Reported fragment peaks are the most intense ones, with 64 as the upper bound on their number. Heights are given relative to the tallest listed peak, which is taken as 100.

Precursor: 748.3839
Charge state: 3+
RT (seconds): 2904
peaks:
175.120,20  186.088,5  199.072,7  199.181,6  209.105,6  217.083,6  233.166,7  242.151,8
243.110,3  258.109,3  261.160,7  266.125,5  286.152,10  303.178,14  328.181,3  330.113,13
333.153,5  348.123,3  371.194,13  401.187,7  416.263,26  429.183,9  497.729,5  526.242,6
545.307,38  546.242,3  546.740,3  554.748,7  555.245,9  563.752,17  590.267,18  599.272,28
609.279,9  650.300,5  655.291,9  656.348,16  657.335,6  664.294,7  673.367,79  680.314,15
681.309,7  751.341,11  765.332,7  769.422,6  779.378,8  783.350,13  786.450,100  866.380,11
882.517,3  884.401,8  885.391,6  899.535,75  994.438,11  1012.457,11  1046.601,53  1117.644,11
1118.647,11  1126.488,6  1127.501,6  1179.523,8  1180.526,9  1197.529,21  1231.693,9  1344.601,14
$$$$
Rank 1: ESMVAHQTQNAFLLQEIQR (99%)
Elemental formula: C96H155N29O31S | Intensity explained: 89% | Bond coverage: 15 of 18 | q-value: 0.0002 | Organism: Dictyostelium discoideum | Precursor neutral mass: 2242.130 Da | Stretches of unproven order: E1-S2, V4-H6
Fragment ions: y1 (175.120), y2 (303.178), y3 (416.263), y4 (545.307), y5 (673.367), y6 (786.450), y7 (899.535), y8 (1046.601), y9 (1117.644), y10 (1231.693), b2 (217.083), b3 (348.123), b6 (655.291), b7 (783.350), b8 (884.401), b9 (1012.457), b10 (1126.488), b10(2+) (563.752), b11 (1197.529), b11(2+) (599.272), b12 (1344.601), y2-17 (286.152), y5-17 (656.348), y5-18(2+) (328.181), y6-17 (769.422), y7-17 (882.517), b2-18 (199.072), b3-18 (330.113), b4-18 (429.183), b7-18 (765.332), b8-18 (866.380), b9-18 (994.438), b9-18(2+) (497.729), b10-18(2+) (554.748), b10-17(2+) (555.245), b11-18 (1179.523), b11-18(2+) (590.267), b12-17(2+) (664.294), NA internal (186.088), AH internal (209.105), FL-28 internal (233.166), LQ internal (242.151), QN internal (243.110), QE internal (258.109), FL internal (261.160), HQ internal (266.125), LQE internal (371.194), y9 iso1 (1118.647), b10 iso1 (1127.501), b11-18 iso1 (1180.526)

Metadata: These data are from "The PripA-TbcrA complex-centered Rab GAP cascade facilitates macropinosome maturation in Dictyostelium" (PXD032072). The specimen is from Dictyostelium discoideum. The protease used was trypsin. Peptides were fragmented with HCD and the spectra were recorded on Q Exactive.